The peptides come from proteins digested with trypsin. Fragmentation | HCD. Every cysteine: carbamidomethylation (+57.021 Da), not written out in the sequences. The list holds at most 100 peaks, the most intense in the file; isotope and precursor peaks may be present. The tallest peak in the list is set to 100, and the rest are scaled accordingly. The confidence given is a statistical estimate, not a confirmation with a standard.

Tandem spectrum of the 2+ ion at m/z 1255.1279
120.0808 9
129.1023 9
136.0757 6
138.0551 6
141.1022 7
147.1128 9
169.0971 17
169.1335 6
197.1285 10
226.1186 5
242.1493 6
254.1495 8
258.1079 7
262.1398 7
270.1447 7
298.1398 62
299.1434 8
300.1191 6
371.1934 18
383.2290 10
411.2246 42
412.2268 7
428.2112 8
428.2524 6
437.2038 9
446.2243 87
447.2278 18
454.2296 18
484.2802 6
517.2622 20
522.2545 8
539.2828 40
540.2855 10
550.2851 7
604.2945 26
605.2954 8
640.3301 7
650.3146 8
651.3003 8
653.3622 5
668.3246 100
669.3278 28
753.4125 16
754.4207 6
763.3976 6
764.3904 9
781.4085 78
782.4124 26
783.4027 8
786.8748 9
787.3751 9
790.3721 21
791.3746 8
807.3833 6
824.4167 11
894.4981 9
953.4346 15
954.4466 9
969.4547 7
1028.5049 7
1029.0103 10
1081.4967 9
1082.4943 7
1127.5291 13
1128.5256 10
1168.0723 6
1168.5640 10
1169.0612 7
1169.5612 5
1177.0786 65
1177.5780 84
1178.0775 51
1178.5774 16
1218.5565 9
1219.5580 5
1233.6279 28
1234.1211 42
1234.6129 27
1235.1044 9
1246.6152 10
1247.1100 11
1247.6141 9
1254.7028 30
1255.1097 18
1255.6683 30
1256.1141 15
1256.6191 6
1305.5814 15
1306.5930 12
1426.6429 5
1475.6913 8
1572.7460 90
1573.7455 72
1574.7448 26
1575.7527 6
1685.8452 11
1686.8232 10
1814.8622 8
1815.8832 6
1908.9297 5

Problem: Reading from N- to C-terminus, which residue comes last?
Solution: Lysine, symbol K.

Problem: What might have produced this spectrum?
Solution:
1. (carb)-LPAELQELPGLSHQYWSAPSDK - 0.99

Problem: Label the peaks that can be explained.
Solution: 668.32: internal PAELQE; 1572.75: y14; 446.22: y4; 1177.58: y21^2 13C; 1573.75: y14 13C; 1177.08: y21^2; 298.14: internal PAE; 1178.08: y21^2 13C2; 411.22: internal PAEL; 539.28: internal PAELQ; 669.33: internal PAELQE 13C; 1574.74: y14 13C2; 604.29: y6; 790.37: y7; 517.26: y5; 371.19: internal ELQ; 454.23: b4; 447.23: y4 13C; 169.10: internal PA; 1178.58: y21^2 13C3; 1305.58: y11; 953.43: y8; 1306.59: y11 13C; 1247.11: p-NH3^2 13C; 1685.85: y15; 824.42: b7; 540.29: internal PAELQ 13C; 1246.62: p-NH3^2; 1168.56: y21-NH3^2; 1029.01: y18^2 13C; 787.38: y14^2 13C; 1081.50: y9; 1218.56: y10; 147.11: y1; 129.10: a1; 786.87: y14^2; 1247.61: p-NH3^2 13C2; 1814.86: y16; 299.14: internal PAE 13C; 1475.69: y13; 791.37: y7 13C; 605.30: y6 13C; 254.15: b2; 428.21: y4-H2O; 1082.49: y9 13C; 1169.06: y21-NH3^2 13C; 262.14: y2; 1028.50: y18^2; 412.23: internal PAEL 13C; 258.11: internal QE; 141.10: internal PA-CO; 300.12: internal PSD; 242.15: internal LQ; 807.38: b7-NH3; 1575.75: y14 13C3; 1168.07: y21-H2O^2; 484.28: internal LQEL; 136.08: Y immonium; 1219.56: y10 13C; 1169.56: y21-NH3^2 13C2

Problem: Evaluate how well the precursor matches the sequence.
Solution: Using the theoretical m/z of 1255.1215, one obtains an error of +5.1 ppm.

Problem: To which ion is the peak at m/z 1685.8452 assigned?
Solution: The peak at m/z 1685.8452 is the ion y15, which here means the last 15 residues (LPGLSHQYWSAPSDK), charge 1+.

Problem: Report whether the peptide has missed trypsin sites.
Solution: None present.